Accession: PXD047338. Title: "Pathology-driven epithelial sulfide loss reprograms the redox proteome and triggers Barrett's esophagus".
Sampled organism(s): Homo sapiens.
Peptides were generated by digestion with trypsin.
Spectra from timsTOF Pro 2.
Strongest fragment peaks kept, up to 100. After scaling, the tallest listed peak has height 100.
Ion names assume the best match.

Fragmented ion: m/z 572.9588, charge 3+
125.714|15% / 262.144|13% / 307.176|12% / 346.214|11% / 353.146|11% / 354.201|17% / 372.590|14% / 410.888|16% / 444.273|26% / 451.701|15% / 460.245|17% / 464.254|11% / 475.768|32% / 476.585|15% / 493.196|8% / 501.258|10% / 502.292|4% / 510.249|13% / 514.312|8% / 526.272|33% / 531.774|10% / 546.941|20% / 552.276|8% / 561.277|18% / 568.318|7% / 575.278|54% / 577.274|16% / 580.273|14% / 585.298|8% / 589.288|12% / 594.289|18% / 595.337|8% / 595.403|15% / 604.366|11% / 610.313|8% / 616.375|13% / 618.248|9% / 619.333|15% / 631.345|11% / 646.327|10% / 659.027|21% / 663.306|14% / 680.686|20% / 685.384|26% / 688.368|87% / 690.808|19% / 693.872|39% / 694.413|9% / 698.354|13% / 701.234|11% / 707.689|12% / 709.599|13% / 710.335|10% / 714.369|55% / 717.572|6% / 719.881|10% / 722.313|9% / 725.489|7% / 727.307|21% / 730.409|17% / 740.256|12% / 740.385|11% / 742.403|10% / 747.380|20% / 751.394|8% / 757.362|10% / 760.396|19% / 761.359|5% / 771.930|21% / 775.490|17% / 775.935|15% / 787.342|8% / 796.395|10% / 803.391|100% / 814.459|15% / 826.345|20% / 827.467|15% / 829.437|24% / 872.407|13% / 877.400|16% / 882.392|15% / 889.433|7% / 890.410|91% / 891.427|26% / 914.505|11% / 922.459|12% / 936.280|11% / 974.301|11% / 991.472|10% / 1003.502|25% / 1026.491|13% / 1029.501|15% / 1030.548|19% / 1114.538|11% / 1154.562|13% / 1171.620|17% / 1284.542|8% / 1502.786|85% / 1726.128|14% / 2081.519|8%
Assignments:
ion	m/z
y4	460.245
y5 +D	575.278
y6 +I	688.368
y7 +D	803.391
y8 +S	890.410
y9 +I	1003.502
y13²⁺	751.394
b6	714.369
b7 +I	827.467
b8 +S	914.505
b9 +D	1029.501
y8-H2O	872.407
y10-NH3	1114.538
y13-H2O²⁺	742.403
b5-H2O	568.318
Peptide call: SQLKEQISDIDDAVR
Assignment confidence: 99%
Modifications: none; Formula: C71H121N21O28; Precursor mass error: -8.4 ppm; Matched intensity: 29%; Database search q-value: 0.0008; Protein match: Activated RNA polymerase II transcriptional coactivator p15 (SUB1, P53999); Organism: Homo sapiens; Termini: one end was not made by the enzyme; Residues whose order the peaks leave open: S1-Q2, L3-Q6, D12-R15